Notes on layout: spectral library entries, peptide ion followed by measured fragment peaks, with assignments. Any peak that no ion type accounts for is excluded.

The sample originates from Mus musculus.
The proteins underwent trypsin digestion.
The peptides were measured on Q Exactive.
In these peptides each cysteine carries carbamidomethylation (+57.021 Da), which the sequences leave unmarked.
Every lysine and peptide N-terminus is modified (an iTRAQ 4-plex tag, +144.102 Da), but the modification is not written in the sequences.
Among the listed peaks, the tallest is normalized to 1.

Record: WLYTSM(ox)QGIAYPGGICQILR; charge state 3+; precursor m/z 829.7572
101.07	0.053 imm(Q)
136.08	0.490 imm(Y)
145.11	0.258 cleaved tag
158.09	0.077 y(1)-NH3
159.09	0.097 imm(W)
175.12	0.414 y(1)
212.10	0.096 PGG internal
271.18	0.062 y(2)-NH3
288.20	0.076 y(2)
325.19	0.083 PGGI internal
331.19	0.122 b(1)
444.27	0.203 b(2)
507.28	0.113 y(9)²⁺
529.34	0.056 y(4)
579.34	0.080 a(3)
607.34	0.230 b(3)
613.27	0.095 PGGICQ internal
689.38	0.102 y(5)
690.38	0.158 b(4)-H2O
708.39	0.120 b(4)
777.41	0.155 b(5)-H2O
795.41	0.108 b(5)
859.49	0.094 y(7)
916.50	0.293 y(8)
924.45	0.078 b(6)-H2O
942.46	0.062 b(6)
996.53	0.066 y(9)-NH3
1013.56	1.000 y(9)
1063.53	0.054 b(8)-CH4SO
1127.53	0.150 b(8)
1176.62	0.187 y(10)
1247.66	0.203 y(11)
Match confidence: 99%

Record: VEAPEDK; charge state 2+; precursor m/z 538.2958
145.11	0.582 cleaved tag
199.11	0.013 PE-CO internal
216.18	0.151 a(1)
227.10	0.023 PE internal
244.18	0.174 b(1)
274.19	0.010 y(1)-NH3
291.21	1.000 y(1)
316.67	0.025 y(4)²⁺
342.13	0.067 PED internal
345.23	0.063 a(2)
373.22	0.288 b(2)
388.23	0.013 y(2)-H2O
389.21	0.013 y(2)-NH3
406.24	0.326 y(2)
413.17	0.015 APED internal
416.26	0.052 a(3)
444.26	0.339 b(3)
517.27	0.043 y(3)-H2O
529.29	0.022 p-H2O²⁺
535.28	0.091 y(3)
614.33	0.036 y(4)-H2O
632.34	0.870 y(4)
670.36	0.024 b(5)
685.36	0.020 y(5)-H2O
703.38	0.288 y(5)
785.38	0.059 b(6)
814.41	0.101 y(6)-H2O
832.42	0.174 y(6)
Match confidence: 99%

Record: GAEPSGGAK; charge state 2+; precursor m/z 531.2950
145.11	0.132 cleaved tag
174.13	0.062 a(1)
185.09	0.015 PS internal
202.13	0.129 b(1)
245.17	0.133 a(2)
273.17	0.236 b(2)
291.21	0.270 y(1)
330.69	0.022 y(6)²⁺
362.25	0.086 y(2)
370.17	0.014 PSGGA internal
374.22	0.283 a(3)
402.21	0.762 b(3)
419.27	0.087 y(3)
476.30	0.171 y(4)
499.26	0.053 b(4)
522.29	0.080 p-H2O²⁺
545.32	0.018 y(5)-H2O
563.33	0.229 y(5)
642.37	0.068 y(6)-H2O
660.38	1.000 y(6)
700.34	0.021 b(7)
771.42	0.066 y(7)-H2O
789.43	0.070 y(7)
860.46	0.059 y(8)
Match confidence: 99%

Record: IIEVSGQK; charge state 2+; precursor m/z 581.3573
101.07	0.016 imm(Q)
145.11	0.875 cleaved tag
215.14	0.020 IE-CO internal
230.20	0.239 a(1)
243.13	0.072 IE internal
258.19	0.525 b(1)
273.12	0.021 SGQ internal
291.21	0.673 y(1)
342.20	0.025 IEV internal
343.28	0.030 a(2)
371.28	0.166 b(2)
401.26	0.069 y(2)-H2O
402.25	0.118 y(2)-NH3
419.27	0.118 y(2)
459.27	0.030 y(3)-NH3
472.33	0.096 a(3)
476.30	0.483 y(3)
500.32	0.561 b(3)
545.31	0.054 y(4)-H2O
546.30	0.040 y(4)-NH3
563.33	1.000 y(4)
571.39	0.029 a(4)
572.35	0.030 p-H2O²⁺
599.39	0.145 b(4)
644.38	0.034 y(5)-H2O
645.37	0.022 y(5)-NH3
662.40	0.515 y(5)
668.41	0.029 b(5)-H2O
686.42	0.050 b(5)
725.43	0.024 b(6)-H2O
773.43	0.180 y(6)-H2O
774.42	0.053 y(6)-NH3
791.44	0.522 y(6)
886.51	0.050 y(7)-H2O
887.50	0.049 y(7)-NH3
904.52	0.746 y(7)
Match confidence: 99%

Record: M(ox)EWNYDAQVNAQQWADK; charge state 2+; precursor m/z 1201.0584
101.07	0.035 imm(Q)
145.11	0.243 cleaved tag
159.09	0.095 imm(W)
291.21	1.000 y(1)
292.14	0.109 b(1)
314.15	0.064 NAQ internal
357.19	0.284 b(2)-CH4SO
393.19	0.104 a(2)
406.24	0.300 y(2)
421.19	0.148 b(2)
477.28	0.372 y(3)
543.27	0.164 b(3)-CH4SO
579.27	0.095 a(3)
607.27	0.092 b(3)
657.31	0.377 b(4)-CH4SO
663.36	0.293 y(4)
721.31	0.185 b(4)
774.39	0.141 y(5)-NH3
791.42	0.139 y(5)
820.38	0.206 b(5)-CH4SO
902.45	0.071 y(6)-NH3
919.48	0.103 y(6)
935.40	0.351 b(6)-CH4SO
990.52	0.085 y(7)
999.40	0.087 b(6)
1006.44	0.138 b(7)-CH4SO
1104.56	0.095 y(8)
1134.49	0.112 b(8)-CH4SO
1203.62	0.058 y(9)
1233.57	0.071 b(9)-CH4SO
Match confidence: 99%